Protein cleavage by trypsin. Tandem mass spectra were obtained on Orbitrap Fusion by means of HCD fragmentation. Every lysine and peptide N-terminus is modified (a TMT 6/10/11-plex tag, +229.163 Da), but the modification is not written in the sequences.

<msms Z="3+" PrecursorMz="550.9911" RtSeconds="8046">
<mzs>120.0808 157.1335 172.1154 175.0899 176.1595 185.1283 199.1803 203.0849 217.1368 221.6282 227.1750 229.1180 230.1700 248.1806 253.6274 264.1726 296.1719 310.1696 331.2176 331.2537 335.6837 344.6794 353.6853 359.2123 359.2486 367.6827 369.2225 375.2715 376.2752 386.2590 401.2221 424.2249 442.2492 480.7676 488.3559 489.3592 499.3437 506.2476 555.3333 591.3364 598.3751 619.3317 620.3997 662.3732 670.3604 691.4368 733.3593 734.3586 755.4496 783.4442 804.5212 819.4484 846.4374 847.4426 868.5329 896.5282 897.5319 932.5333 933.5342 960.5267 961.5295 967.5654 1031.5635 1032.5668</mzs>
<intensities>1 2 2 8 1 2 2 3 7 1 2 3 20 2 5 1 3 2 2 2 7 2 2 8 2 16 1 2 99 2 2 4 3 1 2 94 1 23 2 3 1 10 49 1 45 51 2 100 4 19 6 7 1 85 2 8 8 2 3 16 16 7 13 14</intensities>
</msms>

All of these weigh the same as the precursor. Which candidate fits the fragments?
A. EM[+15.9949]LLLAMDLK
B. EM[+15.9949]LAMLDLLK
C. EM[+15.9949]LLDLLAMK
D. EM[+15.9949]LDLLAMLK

D.

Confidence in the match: confident, 99%
Interpreted peaks:
m/z 157.1335: internal LA-CO
m/z 175.0899: internal AM-CO
m/z 185.1283: internal LA
m/z 199.1803: internal LL-CO
m/z 203.0849: internal AM
m/z 227.1750: internal LL
m/z 229.1180: internal LD
m/z 230.1700: whole tag
m/z 331.2176: a1
m/z 359.2123: b1
m/z 359.2486: y1-NH3
m/z 376.2752: y1
m/z 442.2492: b2-CH4SO
m/z 489.3592: y2
m/z 506.2476: b2
m/z 555.3333: b3-CH4SO
m/z 591.3364: a3
m/z 619.3317: b3
m/z 620.3997: y3
m/z 670.3604: b4-CH4SO
m/z 691.4368: y4
m/z 734.3586: b4
m/z 783.4442: b5-CH4SO
m/z 804.5212: y5
m/z 819.4484: a5
m/z 847.4426: b5
m/z 896.5282: b6-CH4SO
m/z 897.5319: b6-CH4SO iso1
m/z 932.5333: a6
m/z 933.5342: a6 iso1
m/z 960.5267: b6
m/z 961.5295: b6 iso1
m/z 967.5654: b7-CH4SO
m/z 1031.5635: b7
m/z 1032.5668: b7 iso1